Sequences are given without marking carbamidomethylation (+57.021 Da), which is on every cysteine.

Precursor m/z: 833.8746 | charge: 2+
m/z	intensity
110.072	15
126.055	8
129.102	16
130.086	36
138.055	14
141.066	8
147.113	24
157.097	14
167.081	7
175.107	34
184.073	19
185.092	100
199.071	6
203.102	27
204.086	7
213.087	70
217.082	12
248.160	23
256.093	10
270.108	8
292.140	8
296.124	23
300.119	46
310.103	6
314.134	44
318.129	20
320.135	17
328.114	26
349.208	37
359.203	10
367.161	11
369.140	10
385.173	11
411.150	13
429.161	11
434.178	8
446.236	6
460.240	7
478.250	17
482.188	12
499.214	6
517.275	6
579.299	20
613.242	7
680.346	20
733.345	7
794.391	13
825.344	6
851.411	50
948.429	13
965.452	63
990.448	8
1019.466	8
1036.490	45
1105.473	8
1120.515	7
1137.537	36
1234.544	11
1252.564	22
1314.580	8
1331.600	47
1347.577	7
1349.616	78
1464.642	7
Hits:
- TTDPDTANGNTTETTK (99%)
Mods: none
Calculated mass: 1665.7330 Da
Precursor mass error: +1.0 ppm
Share of listed intensity explained: 80%
Residues the ladder does not order: none
Ion assignments: 129.10 y1-H2O, 130.09 y1-NH3, 147.11 y1, 175.11 a2, 185.09 b2-H2O, 199.07 TD-H2O internal, 203.10 b2, 213.09 DP internal, 217.08 TD internal, 248.16 y2, 296.12 TDP-H2O internal, 300.12 b3-H2O, 314.13 TDP internal, 318.13 b3, 328.11 DPD internal, 349.21 y3, 385.17 PDTA internal, 429.16 TDPD internal, 460.24 y4-H2O, 478.25 y4, 499.21 PDTAN internal, 579.30 y5, 613.24 b6-H2O, 680.35 y6, 794.39 y7, 851.41 y8, 948.43 y9-NH3, 965.45 y9, 1019.47 y10-NH3, 1036.49 y10, 1120.52 y11-NH3, 1137.54 y11, 1234.54 y12-H2O, 1252.56 y12, 1331.60 y13-H2O, 1349.62 y13, 1464.64 y14

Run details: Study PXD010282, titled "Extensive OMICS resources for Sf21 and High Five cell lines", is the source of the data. The study covers Spodoptera frugiperda and Trichoplusia ni. Proteins were cut into peptides with trypsin. Multiply charged fragments may be listed at their singly charged m/z, since the data were charge-deconvoluted.